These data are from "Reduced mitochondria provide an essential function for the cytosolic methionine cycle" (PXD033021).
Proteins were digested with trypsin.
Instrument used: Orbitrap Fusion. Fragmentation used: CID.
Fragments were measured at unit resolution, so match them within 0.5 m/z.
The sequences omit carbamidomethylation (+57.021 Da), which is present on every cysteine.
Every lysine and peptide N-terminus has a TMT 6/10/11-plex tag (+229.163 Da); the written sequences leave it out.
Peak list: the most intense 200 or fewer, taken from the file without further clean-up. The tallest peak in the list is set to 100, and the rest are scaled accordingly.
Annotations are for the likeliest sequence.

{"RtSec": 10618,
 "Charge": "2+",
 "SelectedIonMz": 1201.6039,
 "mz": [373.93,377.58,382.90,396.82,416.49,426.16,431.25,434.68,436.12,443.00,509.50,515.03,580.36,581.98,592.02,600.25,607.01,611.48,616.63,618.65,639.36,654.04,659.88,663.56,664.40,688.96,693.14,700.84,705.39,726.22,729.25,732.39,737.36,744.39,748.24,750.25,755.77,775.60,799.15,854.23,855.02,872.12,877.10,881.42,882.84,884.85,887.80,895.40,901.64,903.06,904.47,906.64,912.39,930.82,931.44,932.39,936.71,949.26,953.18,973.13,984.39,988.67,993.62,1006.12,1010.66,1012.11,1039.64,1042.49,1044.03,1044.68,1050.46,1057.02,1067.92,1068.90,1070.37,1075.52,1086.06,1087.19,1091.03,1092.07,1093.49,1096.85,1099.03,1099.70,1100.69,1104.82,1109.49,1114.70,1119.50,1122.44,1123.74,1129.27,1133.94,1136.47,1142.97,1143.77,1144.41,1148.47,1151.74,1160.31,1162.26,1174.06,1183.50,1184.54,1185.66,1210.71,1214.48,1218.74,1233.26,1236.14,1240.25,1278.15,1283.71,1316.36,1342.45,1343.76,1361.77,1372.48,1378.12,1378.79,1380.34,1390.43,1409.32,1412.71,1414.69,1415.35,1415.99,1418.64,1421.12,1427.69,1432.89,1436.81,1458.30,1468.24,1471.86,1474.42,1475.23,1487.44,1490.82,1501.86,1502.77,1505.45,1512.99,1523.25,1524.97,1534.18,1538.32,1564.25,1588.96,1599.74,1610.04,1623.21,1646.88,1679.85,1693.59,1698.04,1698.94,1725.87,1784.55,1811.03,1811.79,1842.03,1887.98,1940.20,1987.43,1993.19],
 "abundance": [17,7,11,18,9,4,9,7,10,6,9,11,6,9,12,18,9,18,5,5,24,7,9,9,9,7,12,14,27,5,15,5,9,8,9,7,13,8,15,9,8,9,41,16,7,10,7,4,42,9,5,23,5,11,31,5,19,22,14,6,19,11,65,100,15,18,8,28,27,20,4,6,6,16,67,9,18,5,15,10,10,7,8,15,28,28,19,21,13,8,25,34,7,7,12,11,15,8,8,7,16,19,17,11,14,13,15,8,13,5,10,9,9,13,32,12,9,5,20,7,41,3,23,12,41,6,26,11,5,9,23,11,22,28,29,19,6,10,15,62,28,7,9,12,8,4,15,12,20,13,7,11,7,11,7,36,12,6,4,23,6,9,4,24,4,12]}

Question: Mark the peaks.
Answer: 705.39 is y6; 901.64 is y8; 988.67 is y9; 1471.86 is y14; 1887.98 is y18; 416.49 is b1; 616.63 is b3; 931.44 is b6; 1099.70 is b8; 1343.76 is b10; 1414.69 is b11; 1501.86 is b12; 1698.04 is b14; 1811.03 is b15; 1940.20 is b16; 1010.66 is b7-H2O; 1993.19 is b17-H2O; 932.39 is b6 iso1; 1502.77 is b12 iso1; 1698.94 is b14 iso1

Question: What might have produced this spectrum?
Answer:
  WVTLDSPADEASPVLEAEPF (prob. 0.99)

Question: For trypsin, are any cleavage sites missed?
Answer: None.